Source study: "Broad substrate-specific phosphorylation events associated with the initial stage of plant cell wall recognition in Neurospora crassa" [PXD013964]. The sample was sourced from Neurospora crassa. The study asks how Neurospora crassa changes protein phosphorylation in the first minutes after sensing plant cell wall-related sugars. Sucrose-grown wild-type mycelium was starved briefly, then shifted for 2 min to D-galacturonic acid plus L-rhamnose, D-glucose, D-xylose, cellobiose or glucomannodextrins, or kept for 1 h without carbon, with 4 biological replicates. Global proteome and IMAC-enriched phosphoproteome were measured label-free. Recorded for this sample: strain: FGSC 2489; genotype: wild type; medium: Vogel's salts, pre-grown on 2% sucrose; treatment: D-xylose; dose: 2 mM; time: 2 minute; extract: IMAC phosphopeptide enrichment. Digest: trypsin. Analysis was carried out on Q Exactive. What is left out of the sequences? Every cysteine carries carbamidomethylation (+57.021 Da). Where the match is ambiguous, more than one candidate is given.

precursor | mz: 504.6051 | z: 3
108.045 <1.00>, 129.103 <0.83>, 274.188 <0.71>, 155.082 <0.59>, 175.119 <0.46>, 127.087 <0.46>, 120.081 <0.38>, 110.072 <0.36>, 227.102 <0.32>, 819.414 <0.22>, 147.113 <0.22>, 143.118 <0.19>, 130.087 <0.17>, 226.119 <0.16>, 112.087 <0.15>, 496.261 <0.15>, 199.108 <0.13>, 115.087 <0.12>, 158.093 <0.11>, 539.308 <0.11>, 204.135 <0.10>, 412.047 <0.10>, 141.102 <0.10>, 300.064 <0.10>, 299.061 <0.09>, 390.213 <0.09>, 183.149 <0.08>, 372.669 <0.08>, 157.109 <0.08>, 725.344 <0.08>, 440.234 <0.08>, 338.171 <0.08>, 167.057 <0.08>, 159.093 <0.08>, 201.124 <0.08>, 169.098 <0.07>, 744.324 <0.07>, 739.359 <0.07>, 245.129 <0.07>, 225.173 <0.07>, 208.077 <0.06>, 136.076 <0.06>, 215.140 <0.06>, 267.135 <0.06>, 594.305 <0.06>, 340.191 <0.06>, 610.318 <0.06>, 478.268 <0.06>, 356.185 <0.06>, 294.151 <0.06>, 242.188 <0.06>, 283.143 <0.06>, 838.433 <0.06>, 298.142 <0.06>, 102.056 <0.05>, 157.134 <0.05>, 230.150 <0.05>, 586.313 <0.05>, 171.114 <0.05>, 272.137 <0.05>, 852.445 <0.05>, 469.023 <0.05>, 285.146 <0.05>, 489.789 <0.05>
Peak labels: y1 +K at 147.113, y2 +G at 204.135, y3 +W at 390.213, y5 +GF at 594.305, y7 +PQ at 819.414, b2 +GP at 155.082, b3 +A at 226.119, y1-H2O at 129.103, y1-NH3 at 130.087, y10-H2O^2 at 586.313, a2 at 127.087, internal PQG at 283.143, internal APE at 298.142, Imm-E at 102.056, Imm-F at 120.081, Imm-W at 159.093
Proposed peptides:
1. GPAPEIKPQGFWGK, high
Calculated monoisotopic mass: 1510.7932 Da
Precursor mass error: +0.1 ppm
Share of listed intensity explained: 36%
Bonds covered: 7 of 13
Protein: ATP synthase subunit F (NCU05220, Q7S8I6)